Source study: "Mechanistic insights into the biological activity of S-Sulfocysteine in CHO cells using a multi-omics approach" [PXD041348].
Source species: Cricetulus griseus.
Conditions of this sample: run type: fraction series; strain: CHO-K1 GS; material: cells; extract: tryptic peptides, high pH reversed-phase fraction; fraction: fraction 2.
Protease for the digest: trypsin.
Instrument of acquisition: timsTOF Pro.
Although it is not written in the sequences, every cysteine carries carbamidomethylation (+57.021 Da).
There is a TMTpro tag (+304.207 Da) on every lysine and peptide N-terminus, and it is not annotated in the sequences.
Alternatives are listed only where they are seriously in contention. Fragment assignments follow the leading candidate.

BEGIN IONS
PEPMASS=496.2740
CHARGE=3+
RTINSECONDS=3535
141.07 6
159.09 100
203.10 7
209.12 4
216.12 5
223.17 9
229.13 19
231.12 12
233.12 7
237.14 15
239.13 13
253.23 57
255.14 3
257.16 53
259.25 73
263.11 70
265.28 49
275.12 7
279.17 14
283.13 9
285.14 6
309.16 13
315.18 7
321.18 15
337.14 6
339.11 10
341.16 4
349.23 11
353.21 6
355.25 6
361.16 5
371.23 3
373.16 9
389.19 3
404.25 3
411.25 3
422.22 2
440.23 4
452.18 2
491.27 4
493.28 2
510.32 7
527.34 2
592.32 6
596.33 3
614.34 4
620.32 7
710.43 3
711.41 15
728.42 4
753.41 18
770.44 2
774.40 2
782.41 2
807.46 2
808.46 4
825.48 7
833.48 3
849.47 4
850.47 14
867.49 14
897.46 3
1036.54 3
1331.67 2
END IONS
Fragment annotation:
159.09  W immonium
753.41  y6-NH3
867.49  y7
850.47  y7-NH3
510.32  y4-NH3
620.32  b3
592.32  a3
440.23  int(PGWV)
491.27  b2
341.16  int(PGW)
1036.54  y9-NH3
596.33  int(PGWVR)
255.14  y2-NH3
411.25  y3-NH3
770.44  y6
774.40  b5
527.34  y4
Peptide matches:
* EGEPGWVRPR (high, 99%)
Chemical formula: C60[13C]7H104N18[15N]2O18
Monoisotopic mass: 1485.8013 Da
Backbone bonds with an ion: 5 of 9
Neutral mass: 1485.800 Da